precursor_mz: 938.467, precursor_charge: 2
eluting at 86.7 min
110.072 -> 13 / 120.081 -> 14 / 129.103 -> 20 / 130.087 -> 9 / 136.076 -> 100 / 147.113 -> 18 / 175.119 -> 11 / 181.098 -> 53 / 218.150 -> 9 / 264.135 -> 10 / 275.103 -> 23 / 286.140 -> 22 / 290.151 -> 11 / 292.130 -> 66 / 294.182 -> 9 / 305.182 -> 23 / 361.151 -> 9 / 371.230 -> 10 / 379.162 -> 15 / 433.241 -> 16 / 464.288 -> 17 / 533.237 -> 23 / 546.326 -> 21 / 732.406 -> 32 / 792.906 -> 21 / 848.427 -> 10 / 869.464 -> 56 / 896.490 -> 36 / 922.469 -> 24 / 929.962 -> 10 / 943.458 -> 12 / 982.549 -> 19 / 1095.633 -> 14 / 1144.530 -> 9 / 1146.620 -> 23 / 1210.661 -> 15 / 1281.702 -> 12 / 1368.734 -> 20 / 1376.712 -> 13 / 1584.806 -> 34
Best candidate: YQSESADLIHWLQSAK
Estimated probability: 0.99
Also possible: -
Mods: none | Chemical formula: C84H126N22O27 | Calculated monoisotopic mass: 1874.9163 Da | Share of listed intensity explained: 68% | Cleavages seen: 14 of 15 | Source protein: Nesprin-1 (SYNE1, Q8NF91) | Protein positions: 6800-6815
Assignments: 110.07 immonium H, 129.10 y1-H2O, 130.09 y1-NH3, 136.08 immonium Y, 147.11 y1, 218.15 y2, 264.14 a2, 275.10 b2-NH3, 292.13 b2, 305.18 y3, 361.15 b3-H2O, 379.16 b3, 433.24 y4, 546.33 y5, 732.41 y6, 792.91 y14(2+), 848.43 y15-NH3(2+), 869.46 y7, 929.96 precursor-NH3(2+), 982.55 y8, 1095.63 y9, 1144.53 b10, 1210.66 y10, 1281.70 y11, 1368.73 y12, 1584.81 y14

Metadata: Biological source: Homo sapiens. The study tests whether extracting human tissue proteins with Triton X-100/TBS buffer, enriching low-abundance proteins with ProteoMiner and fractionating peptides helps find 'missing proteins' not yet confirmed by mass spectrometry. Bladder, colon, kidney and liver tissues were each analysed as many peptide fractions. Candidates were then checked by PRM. Sample details: material: bladder tissue; method: LC-MS/MS, Q Exactive HF. The digest was prepared with trypsin. Precursor fragmentation: HCD.